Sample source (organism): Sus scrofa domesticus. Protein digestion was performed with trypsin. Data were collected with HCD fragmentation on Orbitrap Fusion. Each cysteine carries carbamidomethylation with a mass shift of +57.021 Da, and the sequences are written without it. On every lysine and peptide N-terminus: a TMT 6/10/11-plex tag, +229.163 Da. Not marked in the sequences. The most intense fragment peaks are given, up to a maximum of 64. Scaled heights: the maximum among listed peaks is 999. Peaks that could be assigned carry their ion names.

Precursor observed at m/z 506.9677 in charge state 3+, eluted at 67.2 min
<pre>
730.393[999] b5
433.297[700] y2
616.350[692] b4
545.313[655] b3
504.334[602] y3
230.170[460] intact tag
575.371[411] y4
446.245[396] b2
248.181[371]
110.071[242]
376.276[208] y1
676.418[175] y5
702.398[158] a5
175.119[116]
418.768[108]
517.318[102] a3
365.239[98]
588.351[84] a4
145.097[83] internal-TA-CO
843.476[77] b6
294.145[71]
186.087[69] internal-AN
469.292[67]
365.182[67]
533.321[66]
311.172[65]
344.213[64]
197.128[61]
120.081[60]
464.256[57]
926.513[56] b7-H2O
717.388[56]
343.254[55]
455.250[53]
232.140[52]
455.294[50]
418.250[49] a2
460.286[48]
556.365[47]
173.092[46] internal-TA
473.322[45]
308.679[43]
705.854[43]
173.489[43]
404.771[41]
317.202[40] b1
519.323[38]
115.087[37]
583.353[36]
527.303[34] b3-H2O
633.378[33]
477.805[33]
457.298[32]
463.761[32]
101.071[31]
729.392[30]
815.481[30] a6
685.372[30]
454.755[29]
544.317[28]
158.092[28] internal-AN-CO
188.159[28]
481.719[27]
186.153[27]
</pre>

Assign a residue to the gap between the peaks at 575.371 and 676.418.
The residue mass of threonine (T) is 101.048, which matches the gap of 101.047.

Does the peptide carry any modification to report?
No modifications to list.

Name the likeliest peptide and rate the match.
SEVANLTAAGK
Conf.: 99%